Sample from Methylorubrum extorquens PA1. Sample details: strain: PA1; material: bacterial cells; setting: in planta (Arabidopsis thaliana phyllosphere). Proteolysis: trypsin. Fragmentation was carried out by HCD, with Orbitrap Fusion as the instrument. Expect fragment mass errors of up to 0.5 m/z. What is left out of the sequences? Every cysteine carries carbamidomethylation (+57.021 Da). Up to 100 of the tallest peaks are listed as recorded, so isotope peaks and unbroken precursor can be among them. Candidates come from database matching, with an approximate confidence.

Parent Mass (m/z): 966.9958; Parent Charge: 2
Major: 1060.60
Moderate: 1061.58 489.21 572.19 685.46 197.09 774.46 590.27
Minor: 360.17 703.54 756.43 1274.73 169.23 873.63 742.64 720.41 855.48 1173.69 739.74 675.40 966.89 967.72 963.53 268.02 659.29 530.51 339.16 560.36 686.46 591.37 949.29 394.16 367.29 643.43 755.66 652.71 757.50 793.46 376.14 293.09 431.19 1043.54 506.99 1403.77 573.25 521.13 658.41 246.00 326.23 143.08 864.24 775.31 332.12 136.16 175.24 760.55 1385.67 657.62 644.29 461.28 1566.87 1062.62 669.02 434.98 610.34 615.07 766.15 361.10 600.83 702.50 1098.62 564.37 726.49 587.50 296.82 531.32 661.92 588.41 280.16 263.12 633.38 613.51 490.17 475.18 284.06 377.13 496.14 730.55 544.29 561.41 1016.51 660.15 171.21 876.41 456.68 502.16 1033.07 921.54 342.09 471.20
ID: AVPVYETIPGWSGTTAGAR, almost certain
PTMs: none
Formula: C87H133N23O27
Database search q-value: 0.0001
Taxon: Methylorubrum extorquens
Order taken from the database: A1-V4, G10-W11, S12-R19
Peak labels: y8 = 720.41; y10 = 963.53; y11 = 1060.60; y12 = 1173.69; y13 = 1274.73; y14 = 1403.77; b4 = 367.29; b5 = 530.51; b6 = 659.29; b8 = 873.63; y8-NH3 = 703.54; y11-NH3 = 1043.54; b8-H2O = 855.48; a4 = 339.16; b5 iso1 = 531.32; b6 iso1 = 660.15; y11 iso1 = 1061.58